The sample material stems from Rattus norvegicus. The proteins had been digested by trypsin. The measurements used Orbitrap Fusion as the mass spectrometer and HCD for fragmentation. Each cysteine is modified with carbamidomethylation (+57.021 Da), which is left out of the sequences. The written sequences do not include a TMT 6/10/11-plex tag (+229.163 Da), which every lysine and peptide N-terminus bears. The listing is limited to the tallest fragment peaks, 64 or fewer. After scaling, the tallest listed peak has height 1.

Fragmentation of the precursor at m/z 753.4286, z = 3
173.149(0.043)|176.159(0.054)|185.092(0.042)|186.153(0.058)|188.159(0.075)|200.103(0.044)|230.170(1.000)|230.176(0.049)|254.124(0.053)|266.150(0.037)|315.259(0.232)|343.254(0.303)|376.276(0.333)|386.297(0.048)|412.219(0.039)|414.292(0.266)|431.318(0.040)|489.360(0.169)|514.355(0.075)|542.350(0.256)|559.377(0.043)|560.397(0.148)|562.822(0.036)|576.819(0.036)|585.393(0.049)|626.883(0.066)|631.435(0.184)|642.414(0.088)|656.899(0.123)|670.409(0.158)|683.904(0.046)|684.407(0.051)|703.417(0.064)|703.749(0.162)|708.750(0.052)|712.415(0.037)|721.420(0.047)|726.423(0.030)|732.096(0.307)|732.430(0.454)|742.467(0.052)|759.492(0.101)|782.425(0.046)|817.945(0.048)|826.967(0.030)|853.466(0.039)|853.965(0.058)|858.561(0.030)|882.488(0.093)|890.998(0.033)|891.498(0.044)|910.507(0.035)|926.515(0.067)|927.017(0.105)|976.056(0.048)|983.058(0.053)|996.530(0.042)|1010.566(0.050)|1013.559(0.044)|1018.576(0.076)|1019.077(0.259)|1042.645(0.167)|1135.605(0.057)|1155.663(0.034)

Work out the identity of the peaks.
y(1) (376.276), y(2) (489.360), y(3) (560.397), y(4) (631.435), y(5) (759.492), y(6) (858.561), y(8) (1042.645), y(10)++ (656.899), y(11)++ (721.420), b(1) (343.254), b(2) (414.292), b(3) (542.350), b(4) (670.409), y(5)-NH3 (742.467), y(11)-H2O++ (712.415), b(6)-CH4SO (882.488), b(7)-CH4SO (996.530), a(1) (315.259), a(2) (386.297), a(3) (514.355), a(4) (642.414), precursor-CH4SO+++ (732.096), int. PSVQ (412.219), tag ion (230.170), precursor-CH4SO+++ iso1 (732.430)

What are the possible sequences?
#1 LAQQM(+15.99)ENRPSVQAALK [confident, 99%]

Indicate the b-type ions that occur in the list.
b1, b2, b3 and b4.

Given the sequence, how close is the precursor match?
A theoretical m/z of 753.4279 puts the error at +0.9 ppm.

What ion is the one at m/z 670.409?
The annotation at m/z 670.409 is b(4), which stands for the first 4 residues (LAQQ), charge 1+.